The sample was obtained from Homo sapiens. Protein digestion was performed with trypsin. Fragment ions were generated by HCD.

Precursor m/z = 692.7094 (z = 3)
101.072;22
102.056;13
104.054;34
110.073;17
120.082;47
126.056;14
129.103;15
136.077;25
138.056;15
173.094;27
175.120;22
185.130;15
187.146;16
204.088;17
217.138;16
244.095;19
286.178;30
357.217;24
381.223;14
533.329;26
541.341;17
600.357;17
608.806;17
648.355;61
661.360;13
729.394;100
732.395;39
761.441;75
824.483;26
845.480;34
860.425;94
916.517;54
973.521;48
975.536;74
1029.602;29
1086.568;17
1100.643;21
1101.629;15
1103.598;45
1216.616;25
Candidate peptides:
- LRGSSVEMLQDVIDVMKR | 0.99
Theoretical neutral mass: 2075.0867 Da
Mass error: +9.5 ppm
Explained intensity: 50%
Organism: Homo sapiens
Residues whose order the peaks leave open: L1-V6, M8-L9, V15-K17
Interpreted peaks: 101.072 immonium Q; 102.056 immonium E; 104.054 immonium M; 175.120 y1; 244.095 int(QD); 381.223 y6 2+; 533.329 y4; 600.357 b6; 608.806 b11 2+; 648.355 y5; 729.394 b7; 761.441 y6; 973.521 b9; 975.536 y8; 1086.568 y9-NH3; 1103.598 y9; 1216.616 b11